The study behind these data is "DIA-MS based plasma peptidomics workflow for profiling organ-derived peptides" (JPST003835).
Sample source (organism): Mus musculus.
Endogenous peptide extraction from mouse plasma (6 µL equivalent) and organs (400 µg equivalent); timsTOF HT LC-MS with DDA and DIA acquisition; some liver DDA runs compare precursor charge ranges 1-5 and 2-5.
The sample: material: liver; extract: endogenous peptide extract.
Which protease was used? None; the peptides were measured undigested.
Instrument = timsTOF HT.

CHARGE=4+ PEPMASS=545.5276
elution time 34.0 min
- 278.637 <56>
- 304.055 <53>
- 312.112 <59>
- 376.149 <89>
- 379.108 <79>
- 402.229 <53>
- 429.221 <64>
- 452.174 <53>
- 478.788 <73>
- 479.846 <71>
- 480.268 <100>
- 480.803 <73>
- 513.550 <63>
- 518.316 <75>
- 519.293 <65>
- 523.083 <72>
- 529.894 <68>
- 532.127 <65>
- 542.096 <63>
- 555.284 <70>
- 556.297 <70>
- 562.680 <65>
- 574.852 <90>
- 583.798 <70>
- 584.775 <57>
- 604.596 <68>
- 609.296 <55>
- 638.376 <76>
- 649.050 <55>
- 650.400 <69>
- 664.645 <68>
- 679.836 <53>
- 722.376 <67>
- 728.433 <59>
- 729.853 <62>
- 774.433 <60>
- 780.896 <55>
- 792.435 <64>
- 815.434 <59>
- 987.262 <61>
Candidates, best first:
- KHSLPDLPYDYGALEPHIN [60%]
Observed mass: 2178.081 Da
Annotated peaks:
583.798	b(10) 2+
609.296	y(5)
722.376	y(6)